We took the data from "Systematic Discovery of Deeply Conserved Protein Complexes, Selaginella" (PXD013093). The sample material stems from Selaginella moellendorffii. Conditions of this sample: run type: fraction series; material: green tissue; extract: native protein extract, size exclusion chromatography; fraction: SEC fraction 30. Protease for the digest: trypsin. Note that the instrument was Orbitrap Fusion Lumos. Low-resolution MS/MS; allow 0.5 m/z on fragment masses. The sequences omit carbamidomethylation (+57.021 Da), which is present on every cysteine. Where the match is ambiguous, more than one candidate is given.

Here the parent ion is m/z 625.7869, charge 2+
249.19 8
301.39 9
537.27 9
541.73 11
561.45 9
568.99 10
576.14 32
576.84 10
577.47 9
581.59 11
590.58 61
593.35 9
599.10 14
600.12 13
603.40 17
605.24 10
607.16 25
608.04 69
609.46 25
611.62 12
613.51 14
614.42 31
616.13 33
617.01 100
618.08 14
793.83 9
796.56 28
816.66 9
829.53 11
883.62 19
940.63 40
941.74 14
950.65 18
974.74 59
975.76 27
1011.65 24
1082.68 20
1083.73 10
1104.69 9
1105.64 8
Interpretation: APAAGSGSDDFQK
P(correct): 0.99
Other possibilities: -
PTMs: none | Monoisotopic mass: 1249.5575 Da | Mass error: +1.4 ppm | Matched intensity: 40% | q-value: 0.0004
Fragment assignments:
249.19 8 n/a
301.39 9 n/a
537.27 9 n/a
541.73 11 n/a
561.45 9 n/a
568.99 10 n/a
576.14 32 n/a
576.84 10 n/a
577.47 9 n/a
581.59 11 y12-H2O^2+ or b8-H2O
590.58 61 y12^2+
593.35 9 n/a
599.10 14 n/a
600.12 13 n/a
603.40 17 n/a
605.24 10 n/a
607.16 25 n/a
608.04 69 n/a
609.46 25 n/a
611.62 12 n/a
613.51 14 n/a
614.42 31 n/a
616.13 33 n/a
617.01 100 p-H2O^2+
618.08 14 n/a
793.83 9 n/a
796.56 28 y7
816.66 9 n/a
829.53 11 b10
883.62 19 y8
940.63 40 y9
941.74 14 y9 M+1
950.65 18 n/a
974.74 59 n/a
975.76 27 n/a
1011.65 24 y10
1082.68 20 y11
1083.73 10 y11 M+1
1104.69 9 b12
1105.64 8 n/a